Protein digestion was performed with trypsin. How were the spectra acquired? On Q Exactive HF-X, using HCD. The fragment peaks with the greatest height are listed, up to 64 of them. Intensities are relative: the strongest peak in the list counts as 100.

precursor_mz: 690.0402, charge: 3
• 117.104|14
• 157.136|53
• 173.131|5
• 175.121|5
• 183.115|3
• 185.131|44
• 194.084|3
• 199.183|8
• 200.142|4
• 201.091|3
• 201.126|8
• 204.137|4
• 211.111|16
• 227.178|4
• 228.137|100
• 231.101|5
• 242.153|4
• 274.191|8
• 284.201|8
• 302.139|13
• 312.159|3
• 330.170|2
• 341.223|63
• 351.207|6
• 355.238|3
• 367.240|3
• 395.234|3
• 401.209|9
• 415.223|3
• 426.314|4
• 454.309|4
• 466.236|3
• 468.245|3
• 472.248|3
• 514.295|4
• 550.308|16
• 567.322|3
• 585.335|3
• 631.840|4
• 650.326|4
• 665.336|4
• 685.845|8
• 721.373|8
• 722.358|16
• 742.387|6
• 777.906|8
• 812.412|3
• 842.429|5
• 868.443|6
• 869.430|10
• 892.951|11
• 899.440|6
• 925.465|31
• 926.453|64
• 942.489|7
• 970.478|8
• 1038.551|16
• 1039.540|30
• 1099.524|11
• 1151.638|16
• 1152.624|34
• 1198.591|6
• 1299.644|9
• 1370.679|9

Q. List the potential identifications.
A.
#1 AIVTEAIATVEASSMKDFGK 0.90

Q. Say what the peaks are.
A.
ion	m/z
a2	157.136
b2	185.131
y2	204.137
b3	284.201
int. TEA	302.139
int. VTE-H2O	312.159
int. VTE	330.170
y3	351.207
b4-H2O	367.240
int. VTEA	401.209
int. TEAI	415.223
y4	466.236
b5	514.295
b6-H2O	567.322
b6	585.335
y12++	650.326
y13++	685.845
y14++	742.387
y15++	777.906
y7	812.412
y16++	842.429
y17++	892.951
y8	899.440
y18++	942.489
y9	970.478
y10	1099.524
b12-H2O	1151.638
y11	1198.591
y12	1299.644
y13	1370.679
Probable co-eluting peptide: VQLIGFGNFEVR/2 at m/z 689.89, with y1 175.121, b2 228.137, y2 274.191, b3 341.223, b4 454.309, y4 550.308, y6 721.373, y7 868.443, y8 925.465, y9 1038.551